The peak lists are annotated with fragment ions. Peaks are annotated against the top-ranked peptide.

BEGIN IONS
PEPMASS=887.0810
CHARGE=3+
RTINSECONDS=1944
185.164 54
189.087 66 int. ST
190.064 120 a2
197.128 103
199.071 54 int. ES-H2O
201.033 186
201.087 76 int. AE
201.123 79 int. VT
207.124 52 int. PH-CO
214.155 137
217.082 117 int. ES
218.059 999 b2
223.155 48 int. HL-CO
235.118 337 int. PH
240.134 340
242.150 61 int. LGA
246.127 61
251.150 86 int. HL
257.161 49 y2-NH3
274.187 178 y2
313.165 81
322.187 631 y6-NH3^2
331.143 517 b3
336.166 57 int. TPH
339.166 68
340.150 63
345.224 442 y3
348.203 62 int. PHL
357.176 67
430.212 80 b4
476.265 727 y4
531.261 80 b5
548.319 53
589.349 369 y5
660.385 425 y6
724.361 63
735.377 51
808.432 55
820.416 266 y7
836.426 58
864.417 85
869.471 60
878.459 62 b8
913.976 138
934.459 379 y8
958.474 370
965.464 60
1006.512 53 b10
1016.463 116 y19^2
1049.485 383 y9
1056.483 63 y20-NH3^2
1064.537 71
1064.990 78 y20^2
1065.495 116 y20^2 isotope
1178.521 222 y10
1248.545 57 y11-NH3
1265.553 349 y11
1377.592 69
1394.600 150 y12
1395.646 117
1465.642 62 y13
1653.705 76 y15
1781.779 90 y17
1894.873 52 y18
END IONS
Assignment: GC[Carbamidomethyl]IVTPHLGASTAESEDNC[Carbamidomethyl]AIMAVR (confidence 99%)
Molecular formula: C108H179N33O39S3 | Mass error: +0.4 ppm | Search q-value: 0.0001 | From protein: D-3-phosphoglycerate dehydrogenase (pdxB, C7GAG3)

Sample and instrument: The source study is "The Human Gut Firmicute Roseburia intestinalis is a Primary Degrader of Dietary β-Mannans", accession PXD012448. Biological source: Roseburia intestinalis L1-82. The study asks how the gut Firmicute Roseburia intestinalis degrades dietary β-mannans. Cultures grown on YCFA with glucose or acetylated galactoglucomannan (AcGGM) as sole carbon source were compared by label-free proteomics of gel-fractionated proteins. Sample details: strain: L1-82; genome: PRJNA30005; medium: YCFA with 0.5% glucose; time: mid-exponential phase. enzyme=trypsin. Which instrument and fragmentation? Q Exactive and HCD.